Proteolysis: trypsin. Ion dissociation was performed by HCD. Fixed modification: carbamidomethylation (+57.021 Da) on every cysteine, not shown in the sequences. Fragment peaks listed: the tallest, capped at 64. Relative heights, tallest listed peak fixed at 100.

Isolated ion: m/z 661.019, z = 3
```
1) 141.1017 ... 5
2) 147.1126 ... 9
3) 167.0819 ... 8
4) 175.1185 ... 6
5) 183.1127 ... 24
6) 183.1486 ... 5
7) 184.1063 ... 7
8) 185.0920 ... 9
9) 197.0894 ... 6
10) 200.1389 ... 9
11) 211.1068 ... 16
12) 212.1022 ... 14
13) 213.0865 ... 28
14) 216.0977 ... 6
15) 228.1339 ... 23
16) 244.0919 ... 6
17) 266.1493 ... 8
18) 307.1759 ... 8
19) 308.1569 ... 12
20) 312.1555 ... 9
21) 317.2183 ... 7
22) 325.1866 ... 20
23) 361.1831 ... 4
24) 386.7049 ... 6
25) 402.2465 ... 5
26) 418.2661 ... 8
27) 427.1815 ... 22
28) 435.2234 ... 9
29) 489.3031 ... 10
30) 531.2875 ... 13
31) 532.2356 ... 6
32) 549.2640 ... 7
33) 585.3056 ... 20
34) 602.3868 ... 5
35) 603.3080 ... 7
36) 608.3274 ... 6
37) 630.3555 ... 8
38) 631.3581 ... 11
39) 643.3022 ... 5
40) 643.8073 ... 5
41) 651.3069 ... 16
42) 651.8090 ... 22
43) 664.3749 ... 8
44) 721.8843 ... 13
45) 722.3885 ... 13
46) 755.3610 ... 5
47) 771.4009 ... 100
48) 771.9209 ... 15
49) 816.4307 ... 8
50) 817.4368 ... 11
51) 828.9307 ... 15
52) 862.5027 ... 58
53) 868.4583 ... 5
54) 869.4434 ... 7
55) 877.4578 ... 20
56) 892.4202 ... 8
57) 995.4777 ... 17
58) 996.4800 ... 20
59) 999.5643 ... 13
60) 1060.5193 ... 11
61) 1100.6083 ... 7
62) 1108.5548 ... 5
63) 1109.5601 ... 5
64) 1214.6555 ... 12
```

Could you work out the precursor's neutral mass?
That works out to 1980.035 Da: (m/z − 1.00728) × 3.

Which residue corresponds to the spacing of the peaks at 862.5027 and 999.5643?
The gap is 137.0616, which matches histidine (H), residue mass 137.0589.

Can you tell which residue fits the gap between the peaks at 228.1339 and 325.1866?
Subtraction gives 97.0527, which matches the residue mass of proline (P) (97.0528).

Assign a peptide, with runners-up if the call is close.
LNPDVDINTHPYIATGLK
ID confidence: secure, 99%

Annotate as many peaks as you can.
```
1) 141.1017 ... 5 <?>
2) 147.1126 ... 9 <y1>
3) 167.0819 ... 8 <?>
4) 175.1185 ... 6 <?>
5) 183.1127 ... 24 <?>
6) 183.1486 ... 5 <?>
7) 184.1063 ... 7 <?>
8) 185.0920 ... 9 <?>
9) 197.0894 ... 6 <?>
10) 200.1389 ... 9 <a2>
11) 211.1068 ... 16 <b2-NH3>
12) 212.1022 ... 14 <?>
13) 213.0865 ... 28 <?>
14) 216.0977 ... 6 <?>
15) 228.1339 ... 23 <b2>
16) 244.0919 ... 6 <?>
17) 266.1493 ... 8 <?>
18) 307.1759 ... 8 <b3-H2O>
19) 308.1569 ... 12 <b3-NH3>
20) 312.1555 ... 9 <int(PDV)>
21) 317.2183 ... 7 <y3>
22) 325.1866 ... 20 <b3>
23) 361.1831 ... 4 <?>
24) 386.7049 ... 6 <?>
25) 402.2465 ... 5 <?>
26) 418.2661 ... 8 <y4>
27) 427.1815 ... 22 <int(PDVD)>
28) 435.2234 ... 9 <?>
29) 489.3031 ... 10 <y5>
30) 531.2875 ... 13 <?>
31) 532.2356 ... 6 <?>
32) 549.2640 ... 7 <?>
33) 585.3056 ... 20 <y16^3>
34) 602.3868 ... 5 <y6>
35) 603.3080 ... 7 <?>
36) 608.3274 ... 6 <?>
37) 630.3555 ... 8 <?>
38) 631.3581 ... 11 <?>
39) 643.3022 ... 5 <?>
40) 643.8073 ... 5 <?>
41) 651.3069 ... 16 <?>
42) 651.8090 ... 22 <?>
43) 664.3749 ... 8 <y12^2>
44) 721.8843 ... 13 <y13^2>
45) 722.3885 ... 13 <y13^2 13C>
46) 755.3610 ... 5 <?>
47) 771.4009 ... 100 <?>
48) 771.9209 ... 15 <?>
49) 816.4307 ... 8 <?>
50) 817.4368 ... 11 <?>
51) 828.9307 ... 15 <y15^2>
52) 862.5027 ... 58 <y8>
53) 868.4583 ... 5 <y16-H2O^2>
54) 869.4434 ... 7 <?>
55) 877.4578 ... 20 <y16^2>
56) 892.4202 ... 8 <?>
57) 995.4777 ... 17 <?>
58) 996.4800 ... 20 <?>
59) 999.5643 ... 13 <y9>
60) 1060.5193 ... 11 <?>
61) 1100.6083 ... 7 <y10>
62) 1108.5548 ... 5 <?>
63) 1109.5601 ... 5 <?>
64) 1214.6555 ... 12 <y11>
```
Probable co-eluting peptide: QMDQWVELNR/2 at m/z 659.81, with 175.12: y1 | 402.25: y3 | 531.29: y4 | 630.36: y5 | 816.43: y6